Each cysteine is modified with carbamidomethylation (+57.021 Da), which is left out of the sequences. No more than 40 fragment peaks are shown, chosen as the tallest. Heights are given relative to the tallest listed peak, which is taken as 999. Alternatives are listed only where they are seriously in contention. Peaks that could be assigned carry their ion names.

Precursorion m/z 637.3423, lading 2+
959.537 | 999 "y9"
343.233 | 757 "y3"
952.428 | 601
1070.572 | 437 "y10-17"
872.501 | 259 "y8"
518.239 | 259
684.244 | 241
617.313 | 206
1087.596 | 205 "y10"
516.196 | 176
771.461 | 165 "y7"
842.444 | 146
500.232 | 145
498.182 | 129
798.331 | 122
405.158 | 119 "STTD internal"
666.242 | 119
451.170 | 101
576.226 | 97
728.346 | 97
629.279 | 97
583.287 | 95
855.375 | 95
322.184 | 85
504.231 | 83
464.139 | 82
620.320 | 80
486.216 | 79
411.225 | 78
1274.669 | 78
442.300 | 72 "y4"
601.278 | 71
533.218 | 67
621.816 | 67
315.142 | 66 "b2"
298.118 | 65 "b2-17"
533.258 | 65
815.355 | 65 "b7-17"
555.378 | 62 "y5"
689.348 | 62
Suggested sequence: WQSTTDIVPVK, very strong
Elemental formula: C58H92N14O18
Calculated monoisotopic mass: 1272.6714 Da
Precursor error: -1.1 ppm
Bond coverage: 7 of 10
Measured neutral mass: 1272.670 Da
Order not shown by the fragments: T5-D6, P9-K11

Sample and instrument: Protease for the digest: trypsin. The peptides were measured on timsTOF Pro.